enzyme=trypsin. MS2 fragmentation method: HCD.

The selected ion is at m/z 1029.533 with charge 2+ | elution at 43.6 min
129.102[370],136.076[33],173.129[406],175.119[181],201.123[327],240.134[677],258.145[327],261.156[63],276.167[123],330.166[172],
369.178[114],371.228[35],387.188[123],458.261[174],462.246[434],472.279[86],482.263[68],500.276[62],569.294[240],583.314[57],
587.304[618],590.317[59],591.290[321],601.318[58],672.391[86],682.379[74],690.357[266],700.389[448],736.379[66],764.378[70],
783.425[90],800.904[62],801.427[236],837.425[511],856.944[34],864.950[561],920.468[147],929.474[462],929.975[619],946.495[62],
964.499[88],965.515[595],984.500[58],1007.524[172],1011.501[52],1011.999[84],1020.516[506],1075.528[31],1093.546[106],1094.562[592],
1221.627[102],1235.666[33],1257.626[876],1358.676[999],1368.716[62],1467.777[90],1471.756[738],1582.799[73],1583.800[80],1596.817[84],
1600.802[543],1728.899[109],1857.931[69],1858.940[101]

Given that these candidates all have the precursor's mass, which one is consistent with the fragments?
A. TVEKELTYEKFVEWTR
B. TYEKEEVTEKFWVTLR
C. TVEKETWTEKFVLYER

Choose A, TVEKELTYEKFVEWTR. In terms of matched b and y ions, the counts are 30 for A, 1 for B and 14 for C.

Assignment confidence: confident, 99%
Fragment assignments:
mz,ion
136.076,imm. Y
173.129,a2
175.119,y1
201.123,b2
240.134,EK-H2O internal
258.145,EK internal
276.167,y2
330.166,b3
369.178,EKE-H2O internal
371.228,KEL internal
387.188,EKE internal
458.261,b4
462.246,y3
472.279,KELT internal
569.294,b5-H2O
587.304,b5
591.290,y4
672.391,a6
682.379,b6-H2O
690.357,y5
700.389,b6
736.379,y11^2+
783.425,b7-H2O
800.904,y12^2+
801.427,b7
837.425,y6
864.950,y13^2+
920.468,y14-H2O^2+
929.474,y14^2+
929.975,y14^2+ 13C
946.495,b8-H2O
964.499,b8
965.515,y7
1020.516,prec-H2O^2+
1075.528,b9-H2O
1093.546,b9
1094.562,y8
1221.627,b10
1257.626,y9
1358.676,y10
1368.716,b11
1467.777,b12
1471.756,y11
1582.799,y12-H2O
1583.800,y12-H2O 13C
1596.817,b13
1600.802,y12
1728.899,y13
1857.931,y14
1858.940,y14 13C